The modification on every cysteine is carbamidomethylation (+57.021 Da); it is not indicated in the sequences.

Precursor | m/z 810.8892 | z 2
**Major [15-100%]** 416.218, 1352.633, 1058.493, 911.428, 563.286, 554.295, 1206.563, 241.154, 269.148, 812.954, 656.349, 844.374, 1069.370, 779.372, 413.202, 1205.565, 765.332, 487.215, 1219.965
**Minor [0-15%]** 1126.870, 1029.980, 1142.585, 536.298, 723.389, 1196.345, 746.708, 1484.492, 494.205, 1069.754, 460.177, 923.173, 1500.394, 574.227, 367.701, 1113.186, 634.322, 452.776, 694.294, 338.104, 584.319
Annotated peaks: b3 416.218 | y10 1352.633 | y8 1058.493 | y7 911.428 | b4 563.286 | y4 554.295 | a2 241.154 | b2 269.148 | y6-NH3 779.372 | y9 1205.565
ID: [Delta:H(2)C(2)]-LEFFFDQNPYFK
Probability correct: 40%
Precursor neutral mass: 1619.764 Da

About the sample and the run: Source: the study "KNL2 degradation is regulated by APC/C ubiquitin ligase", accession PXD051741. The sample was prepared from Arabidopsis thaliana. Sample details: extract: IgG bead affinity purification, in-gel tryptic digest. Digestion: trypsin. Instrument used: maXis.